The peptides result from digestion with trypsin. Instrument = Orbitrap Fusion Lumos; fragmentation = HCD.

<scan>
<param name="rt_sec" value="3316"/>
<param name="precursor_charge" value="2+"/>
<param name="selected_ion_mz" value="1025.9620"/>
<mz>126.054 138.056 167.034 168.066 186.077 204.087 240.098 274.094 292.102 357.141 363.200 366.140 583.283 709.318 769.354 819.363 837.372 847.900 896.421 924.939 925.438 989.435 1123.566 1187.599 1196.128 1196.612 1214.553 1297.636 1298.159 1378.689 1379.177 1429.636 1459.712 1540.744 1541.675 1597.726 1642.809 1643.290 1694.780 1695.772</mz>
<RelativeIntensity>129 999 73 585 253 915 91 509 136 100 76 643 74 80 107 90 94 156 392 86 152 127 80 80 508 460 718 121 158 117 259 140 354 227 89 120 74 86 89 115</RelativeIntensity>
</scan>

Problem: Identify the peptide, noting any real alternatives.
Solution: DSGPPPASQPGAGYWGEYSK [0.99]

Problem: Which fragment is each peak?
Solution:
b4 357.141
internal PPPA 363.200
b8 709.318
y6 769.354
b9-H2O 819.363
b9 837.372
y16(2+) 847.900
y17(2+) 896.421
y18(2+) 924.939
y18(2+)+i 925.438
y8 989.435
y11 1214.553
y13 1429.636
y15 1597.726
y16 1694.780
y16+i 1695.772

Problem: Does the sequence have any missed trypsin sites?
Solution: None.

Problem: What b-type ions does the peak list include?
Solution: b4, b8 and b9.